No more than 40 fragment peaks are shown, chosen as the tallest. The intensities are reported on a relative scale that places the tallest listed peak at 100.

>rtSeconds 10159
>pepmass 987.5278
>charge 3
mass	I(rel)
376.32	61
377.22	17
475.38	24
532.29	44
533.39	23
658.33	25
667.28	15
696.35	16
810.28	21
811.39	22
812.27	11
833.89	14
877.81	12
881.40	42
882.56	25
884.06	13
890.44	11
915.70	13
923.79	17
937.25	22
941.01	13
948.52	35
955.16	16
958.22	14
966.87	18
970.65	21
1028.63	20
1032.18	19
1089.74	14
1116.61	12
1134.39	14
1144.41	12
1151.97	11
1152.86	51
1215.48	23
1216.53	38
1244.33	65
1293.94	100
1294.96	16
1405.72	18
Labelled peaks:
376.32	y1 +K[TMT6plex]
475.38	y2 +V
532.29	y3 +G
810.28	y5 +DY
881.40	y6 +A
1028.63	y7 +F
937.25	y15++
1151.97	y19++
658.33	b6
1405.72	b13
923.79	b17++
966.87	b18++ +S
1215.48	b22++
833.89	y13-H2O++
958.22	b18-H2O++
377.22	y1 isotope
882.56	y6 isotope
Putative peptide: LFVANLPFSVTSEQLAQSFADYGVK[TMT6plex]
How sure: very likely
Next best: none
Modified residues: a TMT 6/10/11-plex tag on K25 | Share of listed intensity explained: 42% | Backbone bonds with an ion: 10 of 24 | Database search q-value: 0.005 | Protein: Glycine-rich RNA binding protein (PAPYR_9071, A0ABQ8U990) | Precursor neutral mass: 2959.562 Da | Residues whose order the peaks leave open: L1-L6, P7-V10, T11-E13, Q14-Q17, D21-Y22

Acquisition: The sample was taken from Paratrimastix pyriformis. Conditions of this sample: material: cells; tmt channels: differential centrifugation subcellular fractions (LOPIT). Protease for the digest: trypsin. Fragment spectra were generated by CID and measured on Orbitrap Fusion. MS2 resolution: low (0.5 m/z tolerance).